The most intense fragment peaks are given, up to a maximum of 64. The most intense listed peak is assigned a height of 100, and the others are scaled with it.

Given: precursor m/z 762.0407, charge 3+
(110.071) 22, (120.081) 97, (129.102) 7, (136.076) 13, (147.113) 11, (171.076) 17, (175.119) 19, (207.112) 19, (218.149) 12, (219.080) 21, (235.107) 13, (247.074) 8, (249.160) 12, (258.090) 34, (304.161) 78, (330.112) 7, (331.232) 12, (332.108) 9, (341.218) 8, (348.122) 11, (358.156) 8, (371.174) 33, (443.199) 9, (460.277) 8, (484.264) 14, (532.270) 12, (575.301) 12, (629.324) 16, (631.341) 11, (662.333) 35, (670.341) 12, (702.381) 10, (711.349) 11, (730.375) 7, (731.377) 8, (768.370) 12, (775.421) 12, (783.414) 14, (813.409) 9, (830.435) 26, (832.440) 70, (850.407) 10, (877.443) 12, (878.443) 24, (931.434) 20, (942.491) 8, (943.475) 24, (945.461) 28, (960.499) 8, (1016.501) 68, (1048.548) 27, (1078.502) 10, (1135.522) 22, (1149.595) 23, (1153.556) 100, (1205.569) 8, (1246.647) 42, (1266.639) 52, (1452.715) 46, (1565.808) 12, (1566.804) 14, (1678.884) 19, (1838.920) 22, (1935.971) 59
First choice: FSNPC[+57.0215]ILWLHADQAVLDER (very strong)
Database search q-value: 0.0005
Neutral mass: 2283.100 Da
Order not fixed by the main ion series: F1-S2, L16-D17
Identified fragments:
- y10+, 1153.56
- imm(F), 120.08
- y2+, 304.16
- y9+, 1016.50
- y16+, 1935.97
- y11+, 1266.64
- y12+, 1452.72
- int PC[+57.0215], 258.09
- int PC[+57.0215]I, 371.17
- y8+, 945.46
- y7+, 830.44
- imm(H), 110.07
- y15+, 1838.92
- a2+, 207.11
- y14+, 1678.88
- y1+, 175.12
- y13++, 783.41
- y13+ isotope, 1566.80
- b2+, 235.11
- b11++, 670.34
- y13+, 1565.81
- y4+, 532.27
- y5+, 631.34
- y6+, 702.38
- y7-NH3+, 813.41
Probable co-eluting peptide: DMTLIHGYFGSTQGLSDELAK, 3+, precursor 761.70. Ions: y1+ 147.11, y2+ 218.15, b2+ 247.07, y3+ 331.23, b3+ 348.12, y4+ 460.28, y5+ 575.30, y6+ 662.33, b6+ 711.35, b7+ 768.37, y7+ 775.42, y8+ 832.44, b8+ 931.43, y9+ 960.50, b9+ 1078.50, b10+ 1135.52

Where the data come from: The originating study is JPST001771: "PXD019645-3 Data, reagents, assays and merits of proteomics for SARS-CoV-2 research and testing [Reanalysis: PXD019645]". The sample: material: cells. The digesting enzyme was trypsin. Note that the instrument was Orbitrap Fusion Lumos.